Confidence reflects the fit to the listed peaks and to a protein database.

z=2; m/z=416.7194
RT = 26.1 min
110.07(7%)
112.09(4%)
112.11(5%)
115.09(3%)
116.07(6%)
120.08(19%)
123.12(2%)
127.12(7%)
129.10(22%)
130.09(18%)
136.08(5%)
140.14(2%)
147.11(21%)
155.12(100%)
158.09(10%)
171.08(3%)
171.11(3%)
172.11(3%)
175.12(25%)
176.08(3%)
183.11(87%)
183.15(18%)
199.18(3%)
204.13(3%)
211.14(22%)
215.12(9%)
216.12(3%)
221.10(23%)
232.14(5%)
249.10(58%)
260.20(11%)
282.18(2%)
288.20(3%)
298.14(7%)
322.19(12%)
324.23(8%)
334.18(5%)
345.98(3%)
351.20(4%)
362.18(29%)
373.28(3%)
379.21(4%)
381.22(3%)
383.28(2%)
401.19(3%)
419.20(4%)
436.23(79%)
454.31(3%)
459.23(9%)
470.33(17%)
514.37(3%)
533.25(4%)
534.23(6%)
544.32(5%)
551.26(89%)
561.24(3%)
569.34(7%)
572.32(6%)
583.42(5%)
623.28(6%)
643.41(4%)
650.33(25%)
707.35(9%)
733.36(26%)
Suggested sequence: AVPEGFGR (confidence 0.98)
Chemical formula: C37H57N11O11 | Monoisotopic mass: 831.4239 Da | Mass error: +0.4 ppm | Bond coverage: 5 of 7 | Source protein: A disintegrin and metalloproteinase with thrombospondin motifs 1 (ADAMTS1, Q9UHI8) | Taxon: Homo sapiens
Labelled peaks:
110.07(7%) (none)
112.09(4%) (R-NH3 immonium)
112.11(5%) (none)
115.09(3%) (none)
116.07(6%) (none)
120.08(19%) (F immonium)
123.12(2%) (none)
127.12(7%) (none)
129.10(22%) (none)
130.09(18%) (none)
136.08(5%) (none)
140.14(2%) (none)
147.11(21%) (none)
155.12(100%) (none)
158.09(10%) (y1-NH3)
171.08(3%) (none)
171.11(3%) (b2)
172.11(3%) (none)
175.12(25%) (y1)
176.08(3%) (none)
183.11(87%) (none)
183.15(18%) (none)
199.18(3%) (none)
204.13(3%) (none)
211.14(22%) (none)
215.12(9%) (y2-NH3)
216.12(3%) (none)
221.10(23%) (none)
232.14(5%) (y2)
249.10(58%) (none)
260.20(11%) (none)
282.18(2%) (none)
288.20(3%) (none)
298.14(7%) (none)
322.19(12%) (none)
324.23(8%) (none)
334.18(5%) (none)
345.98(3%) (none)
351.20(4%) (none)
362.18(29%) (y3-NH3)
373.28(3%) (none)
379.21(4%) (y3)
381.22(3%) (none)
383.28(2%) (none)
401.19(3%) (none)
419.20(4%) (y4-NH3)
436.23(79%) (y4)
454.31(3%) (none)
459.23(9%) (none)
470.33(17%) (none)
514.37(3%) (none)
533.25(4%) (none)
534.23(6%) (none)
544.32(5%) (none)
551.26(89%) (none)
561.24(3%) (none)
569.34(7%) (none)
572.32(6%) (none)
583.42(5%) (none)
623.28(6%) (none)
643.41(4%) (none)
650.33(25%) (none)
707.35(9%) (none)
733.36(26%) (none)

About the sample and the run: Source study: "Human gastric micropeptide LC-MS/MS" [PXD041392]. Derived from Homo sapiens. Recorded for this sample: extract: 3-10 kDa ultrafiltration fraction. Digestion protease: trypsin. MS/MS on Orbitrap Fusion Lumos, fragmentation by HCD.